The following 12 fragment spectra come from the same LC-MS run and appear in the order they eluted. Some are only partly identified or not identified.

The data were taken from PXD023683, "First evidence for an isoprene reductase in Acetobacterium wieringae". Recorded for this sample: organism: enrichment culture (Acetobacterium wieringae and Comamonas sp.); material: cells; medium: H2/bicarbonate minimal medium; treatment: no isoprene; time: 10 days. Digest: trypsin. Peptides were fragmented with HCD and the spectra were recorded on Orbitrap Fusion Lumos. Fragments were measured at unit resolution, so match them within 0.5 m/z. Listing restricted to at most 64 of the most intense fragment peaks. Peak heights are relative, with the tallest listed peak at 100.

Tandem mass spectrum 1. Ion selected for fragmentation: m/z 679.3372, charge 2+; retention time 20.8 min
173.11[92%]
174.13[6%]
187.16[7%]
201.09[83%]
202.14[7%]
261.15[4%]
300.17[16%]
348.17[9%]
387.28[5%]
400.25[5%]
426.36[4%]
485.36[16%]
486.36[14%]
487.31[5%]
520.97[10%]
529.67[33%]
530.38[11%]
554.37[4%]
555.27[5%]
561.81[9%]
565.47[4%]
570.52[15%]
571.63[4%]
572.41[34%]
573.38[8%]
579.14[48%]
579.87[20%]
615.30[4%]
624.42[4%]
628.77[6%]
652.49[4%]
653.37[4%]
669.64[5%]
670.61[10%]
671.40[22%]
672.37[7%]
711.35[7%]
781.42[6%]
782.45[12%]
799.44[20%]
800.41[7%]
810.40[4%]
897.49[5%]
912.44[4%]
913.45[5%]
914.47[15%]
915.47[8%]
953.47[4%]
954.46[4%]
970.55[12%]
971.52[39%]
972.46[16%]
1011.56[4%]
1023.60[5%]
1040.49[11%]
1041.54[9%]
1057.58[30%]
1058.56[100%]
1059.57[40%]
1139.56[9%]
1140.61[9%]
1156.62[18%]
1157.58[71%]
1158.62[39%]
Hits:
- TVVSGN[Deamidated]QVSHSNK - good, 95%
Explained peaks:
y2+ +NK: 261.15
y3+ +S: 348.17
y4+ +H: 485.36
y5+ +S: 572.41
y6+ +V: 671.40
y7+ +Q: 799.44
y7++: 400.25
y8+ +N[Deamidated]: 914.47
y9+ +G: 971.52
y10+ +S: 1058.56
y10++: 529.67
y11+ +V: 1157.58
y11++: 579.14
y12++ +V: 628.77
b2+ +TV: 201.09
b3+ +V: 300.17
b4+ +S: 387.28
y5-H2O+: 554.37
y5-NH3+: 555.27
y6-H2O+: 653.37
y7-H2O+: 781.42
y7-NH3+: 782.45
y8-NH3+: 897.49
y9-H2O+: 953.47
y9-NH3+: 954.46
y10-H2O+: 1040.49
y10-H2O++: 520.97
y11-H2O+: 1139.56
y11-H2O++: 570.52
b5-H2O+: 426.36
a2+: 173.11
p-H2O++: 670.61
y5+ M+1: 573.38
y6+ M+1: 672.37
y7+ M+1: 800.41
y8+ M+1: 915.47
y9+ M+1: 972.46
y10+ M+1: 1059.57
y11+ M+1: 1158.62

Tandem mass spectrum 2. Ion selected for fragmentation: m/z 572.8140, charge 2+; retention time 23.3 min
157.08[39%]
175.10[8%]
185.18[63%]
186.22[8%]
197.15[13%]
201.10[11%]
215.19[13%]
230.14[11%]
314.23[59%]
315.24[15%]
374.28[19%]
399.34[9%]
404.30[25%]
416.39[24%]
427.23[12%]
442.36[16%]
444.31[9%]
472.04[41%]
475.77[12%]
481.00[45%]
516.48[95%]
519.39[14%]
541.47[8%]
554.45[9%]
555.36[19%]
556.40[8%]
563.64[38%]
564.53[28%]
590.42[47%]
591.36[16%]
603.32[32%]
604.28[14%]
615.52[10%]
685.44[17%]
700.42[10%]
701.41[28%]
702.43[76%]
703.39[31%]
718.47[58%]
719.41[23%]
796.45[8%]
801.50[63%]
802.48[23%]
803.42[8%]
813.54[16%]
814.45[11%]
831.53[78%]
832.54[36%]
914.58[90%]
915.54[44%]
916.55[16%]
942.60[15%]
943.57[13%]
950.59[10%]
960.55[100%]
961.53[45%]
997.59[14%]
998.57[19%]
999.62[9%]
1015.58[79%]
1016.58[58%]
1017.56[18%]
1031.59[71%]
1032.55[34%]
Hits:
- IAELQADKEK - firm, 99%
Explained peaks:
y3+ +KEK: 404.30
y4+ +D: 519.39
y5+ +A: 590.42
y6+ +Q: 718.47
y7+ +L: 831.53
y7++: 416.39
y8+ +E: 960.55
y8++: 481.00
y9+ +A: 1031.59
y9++: 516.48
b2+ +IA: 185.18
b3+ +E: 314.23
b4+ +L: 427.23
b5+ +Q: 555.36
b9+: 998.57
y6-H2O+: 700.42
y6-NH3+: 701.41
y7-H2O+: 813.54
a2+: 157.08
a4+: 399.34
p-H2O++: 563.64
b5+ M+1: 556.40
y5+ M+1: 591.36
y6+ M+1: 719.41
y7+ M+1: 832.54
y8+ M+1: 961.53
b9+ M+1: 999.62
y9+ M+1: 1032.55

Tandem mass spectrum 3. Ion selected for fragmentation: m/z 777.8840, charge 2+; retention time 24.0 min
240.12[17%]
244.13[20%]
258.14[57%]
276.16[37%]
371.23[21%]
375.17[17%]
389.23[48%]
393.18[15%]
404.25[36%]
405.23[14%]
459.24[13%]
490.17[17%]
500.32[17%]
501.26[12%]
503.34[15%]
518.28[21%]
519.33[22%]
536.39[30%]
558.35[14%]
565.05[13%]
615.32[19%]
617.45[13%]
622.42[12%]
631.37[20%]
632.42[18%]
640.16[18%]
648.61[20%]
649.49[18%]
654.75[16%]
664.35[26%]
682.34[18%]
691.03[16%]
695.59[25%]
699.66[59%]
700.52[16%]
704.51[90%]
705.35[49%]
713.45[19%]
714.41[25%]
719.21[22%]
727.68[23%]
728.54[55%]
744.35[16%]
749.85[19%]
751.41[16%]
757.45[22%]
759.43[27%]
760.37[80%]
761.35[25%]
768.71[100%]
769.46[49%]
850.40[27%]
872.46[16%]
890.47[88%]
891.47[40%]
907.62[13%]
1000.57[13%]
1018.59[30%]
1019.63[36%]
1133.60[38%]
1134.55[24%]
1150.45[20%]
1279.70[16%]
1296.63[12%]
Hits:
- VGTYDKWGQDKEK as its M+1 isotope - firm, 99%
Explained peaks:
y2+ +EK: 276.16
y3+ +K: 404.25
y4+ +D: 519.33
y6+ +GQ: 704.51
y7+ +W: 890.47
y8+ +K: 1018.59
y9+ +D: 1133.60
y10+ +Y: 1296.63
y11++ +T: 699.66
b3+ +VGT: 258.14
b5+ +YD: 536.39
b6+ +K: 664.35
b7+ +W: 850.40
b10+ +GQD: 1150.45
y7-H2O+: 872.46
y8-H2O+: 1000.57
b3-H2O+: 240.12
b5-H2O+: 518.28
a4+: 393.18
p-H2O++: 768.71
y3+ M+1: 405.23
y6+ M+1: 705.35
y7+ M+1: 891.47
y9+ M+1: 1134.55

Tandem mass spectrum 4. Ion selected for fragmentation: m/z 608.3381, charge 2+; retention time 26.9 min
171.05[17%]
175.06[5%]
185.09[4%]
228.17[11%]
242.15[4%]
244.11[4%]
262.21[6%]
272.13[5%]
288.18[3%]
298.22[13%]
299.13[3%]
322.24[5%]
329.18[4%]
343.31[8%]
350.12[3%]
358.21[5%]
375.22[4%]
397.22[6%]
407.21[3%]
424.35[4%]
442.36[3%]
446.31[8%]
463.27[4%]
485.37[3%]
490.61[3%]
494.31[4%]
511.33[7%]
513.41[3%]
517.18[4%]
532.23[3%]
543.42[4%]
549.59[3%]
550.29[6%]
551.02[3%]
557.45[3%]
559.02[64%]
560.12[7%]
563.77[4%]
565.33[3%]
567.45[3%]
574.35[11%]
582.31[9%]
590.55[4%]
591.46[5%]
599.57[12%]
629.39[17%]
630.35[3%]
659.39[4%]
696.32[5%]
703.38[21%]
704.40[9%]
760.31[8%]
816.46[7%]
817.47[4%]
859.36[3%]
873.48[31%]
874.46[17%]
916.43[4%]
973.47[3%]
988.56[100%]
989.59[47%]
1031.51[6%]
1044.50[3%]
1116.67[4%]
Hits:
- VKN[Deamidated]GLEQAISR - firm, 99%
Explained peaks:
y1+ +R: 175.06
y2+ +S: 262.21
y3+ +I: 375.22
y4+ +A: 446.31
y5+ +Q: 574.35
y6+ +E: 703.38
y7+ +L: 816.46
y8+ +G: 873.48
y9+ +N[Deamidated]: 988.56
y10+ +K: 1116.67
y10++: 559.02
b2+ +VK: 228.17
b3+ +N[Deamidated]: 343.31
b5+ +GL: 513.41
y2-H2O+: 244.11
y3-NH3+: 358.21
p-H2O++: 599.57
y6+ M+1: 704.40
y7+ M+1: 817.47
y8+ M+1: 874.46
y9+ M+1: 989.59

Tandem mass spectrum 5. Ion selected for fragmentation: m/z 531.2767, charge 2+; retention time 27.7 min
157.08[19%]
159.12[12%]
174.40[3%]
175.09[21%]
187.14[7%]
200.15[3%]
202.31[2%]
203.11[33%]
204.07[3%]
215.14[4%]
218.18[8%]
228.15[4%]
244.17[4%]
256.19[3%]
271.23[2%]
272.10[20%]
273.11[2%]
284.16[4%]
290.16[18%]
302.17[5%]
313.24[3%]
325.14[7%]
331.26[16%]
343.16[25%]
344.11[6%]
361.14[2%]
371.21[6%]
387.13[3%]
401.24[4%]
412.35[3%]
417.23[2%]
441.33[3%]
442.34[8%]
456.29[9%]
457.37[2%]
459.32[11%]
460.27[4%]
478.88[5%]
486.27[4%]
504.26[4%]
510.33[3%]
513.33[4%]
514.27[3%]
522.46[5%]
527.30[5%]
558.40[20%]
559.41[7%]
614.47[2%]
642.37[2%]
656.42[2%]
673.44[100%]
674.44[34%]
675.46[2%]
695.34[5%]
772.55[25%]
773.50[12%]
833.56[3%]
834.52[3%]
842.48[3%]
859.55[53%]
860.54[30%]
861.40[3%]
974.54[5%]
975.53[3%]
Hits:
- SDSVDVQLAK - firm, 99%
Explained peaks:
y2+ +AK: 218.18
y3+ +L: 331.26
y4+ +Q: 459.32
y5+ +V: 558.40
y6+ +D: 673.44
y7+ +V: 772.55
y8+ +S: 859.55
y9+ +D: 974.54
b2+ +SD: 203.11
b3+ +S: 290.16
b5+ +VD: 504.26
y2-H2O+: 200.15
y3-H2O+: 313.24
y4-H2O+: 441.33
y4-NH3+: 442.34
y6-NH3+: 656.42
y8-NH3+: 842.48
b3-H2O+: 272.10
b4-H2O+: 371.21
b5-H2O+: 486.27
a2+: 175.09
a4+: 361.14
y4+ M+1: 460.27
y5+ M+1: 559.41
y6+ M+1: 674.44
y7+ M+1: 773.50
y8+ M+1: 860.54
y9+ M+1: 975.53

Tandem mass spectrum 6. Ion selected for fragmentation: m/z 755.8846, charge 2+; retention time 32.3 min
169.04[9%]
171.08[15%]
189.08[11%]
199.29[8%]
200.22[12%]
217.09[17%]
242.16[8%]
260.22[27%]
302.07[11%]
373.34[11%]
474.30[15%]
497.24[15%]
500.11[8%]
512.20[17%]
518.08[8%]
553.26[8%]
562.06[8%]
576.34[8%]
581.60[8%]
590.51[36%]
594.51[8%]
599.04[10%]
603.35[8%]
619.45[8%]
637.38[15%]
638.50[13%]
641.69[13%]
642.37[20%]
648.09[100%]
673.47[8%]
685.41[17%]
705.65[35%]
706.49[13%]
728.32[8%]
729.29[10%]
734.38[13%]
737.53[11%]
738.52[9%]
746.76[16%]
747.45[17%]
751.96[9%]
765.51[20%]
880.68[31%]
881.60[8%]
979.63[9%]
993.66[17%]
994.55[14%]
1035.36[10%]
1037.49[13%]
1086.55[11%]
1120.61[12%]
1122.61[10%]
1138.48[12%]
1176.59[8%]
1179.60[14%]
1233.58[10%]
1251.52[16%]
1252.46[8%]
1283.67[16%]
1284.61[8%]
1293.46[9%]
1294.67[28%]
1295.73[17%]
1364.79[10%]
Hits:
- TDN[Deamidated]GELDKYTLLK - firm, 99%
Explained peaks:
y2+ +LK: 260.22
y3+ +L: 373.34
y4+ +T: 474.30
y5+ +Y: 637.38
y6+ +K: 765.51
y7+ +D: 880.68
y8+ +L: 993.66
y8++: 497.24
y9+ +E: 1122.61
y9++: 562.06
y10+ +G: 1179.60
y10++: 590.51
y11+ +N[Deamidated]: 1294.67
y11++: 648.09
y12++ +D: 705.65
b2+ +TD: 217.09
b5+ +N[Deamidated]GE: 518.08
b9+: 1037.49
b10+ +T: 1138.48
b11+ +L: 1251.52
b12+ +L: 1364.79
y2-H2O+: 242.16
b5-H2O+: 500.11
b7-H2O+: 728.32
b7-NH3+: 729.29
b11-H2O+: 1233.58
a2+: 189.08
p-H2O++: 746.76
y7+ M+1: 881.60
b11+ M+1: 1252.46
y11+ M+1: 1295.73

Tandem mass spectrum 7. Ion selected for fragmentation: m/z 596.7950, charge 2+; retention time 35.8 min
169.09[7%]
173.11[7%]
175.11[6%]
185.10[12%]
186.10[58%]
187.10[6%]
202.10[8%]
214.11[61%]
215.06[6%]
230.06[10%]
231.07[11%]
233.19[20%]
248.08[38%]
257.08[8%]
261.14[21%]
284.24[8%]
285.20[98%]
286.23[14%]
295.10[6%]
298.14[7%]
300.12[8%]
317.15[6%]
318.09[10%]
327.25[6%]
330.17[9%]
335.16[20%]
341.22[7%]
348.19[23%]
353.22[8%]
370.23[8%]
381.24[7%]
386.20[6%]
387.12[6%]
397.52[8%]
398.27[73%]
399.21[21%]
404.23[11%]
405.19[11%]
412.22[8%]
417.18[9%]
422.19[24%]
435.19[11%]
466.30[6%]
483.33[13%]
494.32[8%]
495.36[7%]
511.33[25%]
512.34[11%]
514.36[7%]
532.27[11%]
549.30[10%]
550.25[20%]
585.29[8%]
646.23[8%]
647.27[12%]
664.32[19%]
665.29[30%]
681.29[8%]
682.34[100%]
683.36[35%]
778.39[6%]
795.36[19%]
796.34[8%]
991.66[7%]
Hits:
- NVALLPYSSN[Deamidated]N - good, 85%
- NVALLPYSSNN[Deamidated] - speculative, 15%
Explained peaks, assuming the first:
y2+ +N[Deamidated]N: 248.08
y3+ +S: 335.16
y4+ +S: 422.19
y5+ +Y: 585.29
y6+ +P: 682.34
y7+ +L: 795.36
b2+ +NV: 214.11
b3+ +A: 285.20
b4+ +L: 398.27
b5+ +L: 511.33
y2-H2O+: 230.06
y2-NH3+: 231.07
y3-H2O+: 317.15
y3-NH3+: 318.09
y4-H2O+: 404.23
y4-NH3+: 405.19
y6-H2O+: 664.32
y6-NH3+: 665.29
y7-NH3+: 778.39
b4-NH3+: 381.24
b5-NH3+: 494.32
a2+: 186.10
a3+: 257.08
a4+: 370.23
a5+: 483.33
b4+ M+1: 399.21
b5+ M+1: 512.34
y6+ M+1: 683.36
y7+ M+1: 796.34

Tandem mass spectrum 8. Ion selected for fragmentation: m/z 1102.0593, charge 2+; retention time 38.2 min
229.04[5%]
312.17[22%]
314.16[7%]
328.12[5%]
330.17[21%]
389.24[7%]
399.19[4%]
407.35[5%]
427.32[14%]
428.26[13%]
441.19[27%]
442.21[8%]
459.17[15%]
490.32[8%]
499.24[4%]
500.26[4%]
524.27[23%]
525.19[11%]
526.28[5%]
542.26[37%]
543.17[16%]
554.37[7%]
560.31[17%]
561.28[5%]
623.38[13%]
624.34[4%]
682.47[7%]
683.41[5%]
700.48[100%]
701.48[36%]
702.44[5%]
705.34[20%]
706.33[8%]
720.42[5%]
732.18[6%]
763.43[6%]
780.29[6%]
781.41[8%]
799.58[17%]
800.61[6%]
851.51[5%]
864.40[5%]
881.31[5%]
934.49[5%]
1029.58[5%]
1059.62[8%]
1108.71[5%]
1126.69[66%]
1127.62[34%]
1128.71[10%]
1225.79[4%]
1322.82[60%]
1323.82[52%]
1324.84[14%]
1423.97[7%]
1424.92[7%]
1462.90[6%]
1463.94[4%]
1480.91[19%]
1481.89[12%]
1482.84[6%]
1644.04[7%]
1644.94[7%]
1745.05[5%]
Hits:
- [Carbamyl]-ANTETYGTPVPTEVPLTIEK - fair, 75%
Explained peaks:
y3+ +IEK: 389.24
y4+ +T: 490.32
y6+ +PL: 700.48
y7+ +V: 799.58
y9+ +TE: 1029.58
y10+ +P: 1126.69
y11+ +V: 1225.79
y12+ +P: 1322.82
y13+ +T: 1423.97
y14+ +G: 1480.91
y15+ +Y: 1644.04
y16+ +T: 1745.05
b2+ +[Carbamyl]-AN: 229.04
b3+ +T: 330.17
b4+ +E: 459.17
b5+ +T: 560.31
b7+ +YG: 780.29
b8+ +T: 881.31
y6-H2O+: 682.47
y10-H2O+: 1108.71
y14-H2O+: 1462.90
b3-H2O+: 312.17
b4-H2O+: 441.19
b5-H2O+: 542.26
b6-H2O+: 705.34
b7-NH3+: 763.43
b8-NH3+: 864.40
b10-H2O+: 1059.62
b5+ M+1: 561.28
y6+ M+1: 701.48
y7+ M+1: 800.61
y10+ M+1: 1127.62
y12+ M+1: 1323.82
y13+ M+1: 1424.92
y14+ M+1: 1481.89
y15+ M+1: 1644.94

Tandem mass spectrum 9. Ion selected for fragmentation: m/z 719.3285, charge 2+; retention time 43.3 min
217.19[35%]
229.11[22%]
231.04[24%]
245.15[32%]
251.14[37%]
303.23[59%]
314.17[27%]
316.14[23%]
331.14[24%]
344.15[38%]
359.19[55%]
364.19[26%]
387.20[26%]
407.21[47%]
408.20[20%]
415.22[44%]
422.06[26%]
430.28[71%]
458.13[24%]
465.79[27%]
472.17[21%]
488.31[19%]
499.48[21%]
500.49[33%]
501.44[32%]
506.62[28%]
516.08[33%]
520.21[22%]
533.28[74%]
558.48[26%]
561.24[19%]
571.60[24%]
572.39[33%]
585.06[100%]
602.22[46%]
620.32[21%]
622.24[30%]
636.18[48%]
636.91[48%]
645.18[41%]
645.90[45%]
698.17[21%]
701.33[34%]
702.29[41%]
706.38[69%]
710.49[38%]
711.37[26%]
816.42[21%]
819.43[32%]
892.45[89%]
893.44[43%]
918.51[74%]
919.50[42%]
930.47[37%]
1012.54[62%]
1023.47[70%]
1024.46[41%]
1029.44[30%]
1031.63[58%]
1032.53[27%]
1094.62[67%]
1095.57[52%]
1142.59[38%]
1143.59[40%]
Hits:
- N[Deamidated]DIAMWSELMAR - good, 95%
Explained peaks:
y6+: 706.38
y7+ +W: 892.45
y8+ +M: 1023.47
y9+ +A: 1094.62
b2+ +N[Deamidated]D: 231.04
b3+ +I: 344.15
b4+ +A: 415.22
b7+ +MWS: 819.43
y2-NH3+: 229.11
y3-H2O+: 359.19
a3+: 316.14
a4+: 387.20
p-H2O++: 710.49
y7+ M+1: 893.44
y8+ M+1: 1024.46
y9+ M+1: 1095.57

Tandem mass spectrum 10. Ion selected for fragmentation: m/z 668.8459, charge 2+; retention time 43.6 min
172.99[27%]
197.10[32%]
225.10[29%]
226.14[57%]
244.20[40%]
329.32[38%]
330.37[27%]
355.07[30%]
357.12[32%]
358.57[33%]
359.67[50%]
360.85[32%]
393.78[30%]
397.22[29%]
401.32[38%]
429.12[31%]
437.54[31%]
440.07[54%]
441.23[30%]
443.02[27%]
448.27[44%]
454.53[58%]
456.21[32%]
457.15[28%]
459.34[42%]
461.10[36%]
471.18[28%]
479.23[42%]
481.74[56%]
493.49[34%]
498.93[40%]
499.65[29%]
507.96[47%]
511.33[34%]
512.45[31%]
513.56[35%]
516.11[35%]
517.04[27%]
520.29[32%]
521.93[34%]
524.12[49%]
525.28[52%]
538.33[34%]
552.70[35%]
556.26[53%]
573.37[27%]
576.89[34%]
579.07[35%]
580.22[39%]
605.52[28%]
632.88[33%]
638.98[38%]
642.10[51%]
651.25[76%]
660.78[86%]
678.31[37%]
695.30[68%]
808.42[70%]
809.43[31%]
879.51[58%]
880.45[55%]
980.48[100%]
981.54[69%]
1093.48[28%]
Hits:
- [Carbamyl]-SLLTAIDNGFSR - fair, 80%
Explained peaks:
y5+: 580.22
y6+ +D: 695.30
y7+ +I: 808.42
y8+ +A: 879.51
y9+ +T: 980.48
y10+ +L: 1093.48
b2+ +[Carbamyl]-SL: 244.20
b3+ +L: 357.12
b2-H2O+: 226.14
b5-H2O+: 511.33
a3+: 329.32
y7+ M+1: 809.43
y9+ M+1: 981.54

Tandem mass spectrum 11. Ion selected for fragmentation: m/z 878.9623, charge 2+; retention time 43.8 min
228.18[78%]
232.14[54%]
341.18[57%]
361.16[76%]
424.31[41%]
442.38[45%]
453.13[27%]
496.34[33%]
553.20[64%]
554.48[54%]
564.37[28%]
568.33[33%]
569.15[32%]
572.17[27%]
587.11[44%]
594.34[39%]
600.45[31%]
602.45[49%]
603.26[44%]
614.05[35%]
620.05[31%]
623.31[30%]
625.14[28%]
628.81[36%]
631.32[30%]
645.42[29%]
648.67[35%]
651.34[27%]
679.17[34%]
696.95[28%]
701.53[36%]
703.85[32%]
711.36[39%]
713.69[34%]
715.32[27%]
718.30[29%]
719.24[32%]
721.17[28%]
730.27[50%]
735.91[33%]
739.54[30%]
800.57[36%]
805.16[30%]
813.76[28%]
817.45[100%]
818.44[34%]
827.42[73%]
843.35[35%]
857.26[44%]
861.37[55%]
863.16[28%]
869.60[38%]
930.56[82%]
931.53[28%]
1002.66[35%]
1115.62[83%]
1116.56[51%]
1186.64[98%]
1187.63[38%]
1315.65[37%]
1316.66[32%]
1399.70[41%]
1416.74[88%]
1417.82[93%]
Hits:
- [Carbamyl]-ALITEANALSQAAVEGR - good, 85%
Explained peaks:
y2+ +GR: 232.14
y3+ +E: 361.16
y6+ +AAV: 602.45
y7+ +Q: 730.27
y8+ +S: 817.45
y9+ +L: 930.56
y11+ +NA: 1115.62
y12+ +A: 1186.64
y13+ +E: 1315.65
y14+ +T: 1416.74
b2+ +[Carbamyl]-AL: 228.18
b3+ +I: 341.18
b4+ +T: 442.38
b8+: 827.42
b4-H2O+: 424.31
b7-NH3+: 739.54
y8+ M+1: 818.44
y9+ M+1: 931.53
y11+ M+1: 1116.56
y12+ M+1: 1187.63
y13+ M+1: 1316.66
y14+ M+1: 1417.82

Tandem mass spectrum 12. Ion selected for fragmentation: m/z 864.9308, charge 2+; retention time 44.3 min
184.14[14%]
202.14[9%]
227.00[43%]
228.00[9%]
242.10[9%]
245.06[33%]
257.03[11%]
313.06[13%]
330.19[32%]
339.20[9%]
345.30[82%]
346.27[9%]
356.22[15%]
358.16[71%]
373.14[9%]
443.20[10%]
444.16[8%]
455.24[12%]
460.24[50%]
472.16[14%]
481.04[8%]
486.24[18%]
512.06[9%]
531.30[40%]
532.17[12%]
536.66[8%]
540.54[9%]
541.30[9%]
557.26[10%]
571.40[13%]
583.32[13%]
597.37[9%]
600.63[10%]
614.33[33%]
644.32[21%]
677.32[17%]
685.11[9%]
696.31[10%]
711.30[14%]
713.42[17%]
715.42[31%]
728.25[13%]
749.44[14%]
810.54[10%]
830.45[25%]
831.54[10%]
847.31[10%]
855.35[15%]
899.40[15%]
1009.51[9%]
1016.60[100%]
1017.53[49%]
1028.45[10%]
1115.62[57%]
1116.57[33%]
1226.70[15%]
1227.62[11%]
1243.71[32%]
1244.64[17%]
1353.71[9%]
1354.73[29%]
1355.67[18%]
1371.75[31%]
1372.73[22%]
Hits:
- [Carbamyl]-SNIQQVWDAIADPTK - good, 85%
Explained peaks:
y3+ +PTK: 345.30
y4+ +D: 460.24
y5+ +A: 531.30
y6+ +I: 644.32
y7+ +A: 715.42
y8+ +D: 830.45
y9+ +W: 1016.60
y10+ +V: 1115.62
y11+ +Q: 1243.71
y12+ +Q: 1371.75
b2+ +[Carbamyl]-SN: 245.06
b3+ +I: 358.16
b4+ +Q: 486.24
b5+ +Q: 614.33
b6+ +V: 713.42
b7+ +W: 899.40
y4-NH3+: 443.20
y12-H2O+: 1353.71
y12-NH3+: 1354.73
b5-NH3+: 597.37
b6-NH3+: 696.31
a3+: 330.19
y5+ M+1: 532.17
y8+ M+1: 831.54
y9+ M+1: 1017.53
y10+ M+1: 1116.57
y11+ M+1: 1244.64
y12-NH3+ M+1: 1355.67
y12+ M+1: 1372.73